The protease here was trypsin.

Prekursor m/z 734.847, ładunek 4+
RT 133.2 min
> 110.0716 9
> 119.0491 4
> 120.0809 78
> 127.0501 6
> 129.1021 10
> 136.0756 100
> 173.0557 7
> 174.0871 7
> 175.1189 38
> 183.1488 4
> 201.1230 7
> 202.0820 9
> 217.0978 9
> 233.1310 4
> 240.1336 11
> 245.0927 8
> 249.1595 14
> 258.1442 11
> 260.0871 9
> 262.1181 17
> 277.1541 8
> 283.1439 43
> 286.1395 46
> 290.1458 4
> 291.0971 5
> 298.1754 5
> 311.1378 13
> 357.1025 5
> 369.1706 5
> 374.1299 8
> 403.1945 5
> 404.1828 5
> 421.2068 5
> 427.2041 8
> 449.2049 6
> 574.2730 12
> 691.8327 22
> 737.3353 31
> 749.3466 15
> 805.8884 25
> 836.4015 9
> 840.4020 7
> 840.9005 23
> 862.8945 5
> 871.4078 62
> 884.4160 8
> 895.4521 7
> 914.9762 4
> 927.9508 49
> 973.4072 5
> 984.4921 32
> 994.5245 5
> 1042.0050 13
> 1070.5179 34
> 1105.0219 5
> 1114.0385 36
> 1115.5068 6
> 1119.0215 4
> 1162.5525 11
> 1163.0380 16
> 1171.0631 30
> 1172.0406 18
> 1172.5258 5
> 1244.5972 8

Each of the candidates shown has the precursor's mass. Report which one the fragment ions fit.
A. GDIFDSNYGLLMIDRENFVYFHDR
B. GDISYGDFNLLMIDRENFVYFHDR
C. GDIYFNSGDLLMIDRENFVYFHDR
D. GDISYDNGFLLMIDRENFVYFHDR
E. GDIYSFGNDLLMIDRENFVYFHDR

Final answer: C, GDIYFNSGDLLMIDRENFVYFHDR. Compare the matched b and y ions: 16 for A, 16 for B, 22 for C, 16 for D and 19 for E.

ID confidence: very strong
Marked peaks:
- 175.1189: y1
- 290.1458: y2
- 427.2041: y3
- 574.2730: y4
- 737.3353: y5
- 369.1706: y5 2+
- 836.4015: y6
- 691.8327: y10 2+
- 749.3466: y11 2+
- 805.8884: y12 2+
- 871.4078: y13 2+
- 927.9508: y14 2+
- 984.4921: y15 2+
- 1042.0050: y16 2+
- 1070.5179: y17 2+
- 1114.0385: y18 2+
- 1171.0631: y19 2+
- 1244.5972: y20 2+
- 884.4160: y21 3+
- 173.0557: b2
- 286.1395: b3
- 449.2049: b4
- 862.8945: y13-NH3 2+
- 1105.0219: y18-H2O 2+
- 258.1442: a3
- 421.2068: a4
- 174.0871: internal NS-CO
- 202.0820: internal NS
- 249.1595: internal IY-CO
- 260.0871: internal SGD
- 262.1181: internal FN
- 277.1541: internal IY
- 283.1439: internal YF-CO
- 311.1378: internal YF
- 374.1299: internal NSGD
- 110.0716: imm. H
- 120.0809: imm. F
- 136.0756: imm. Y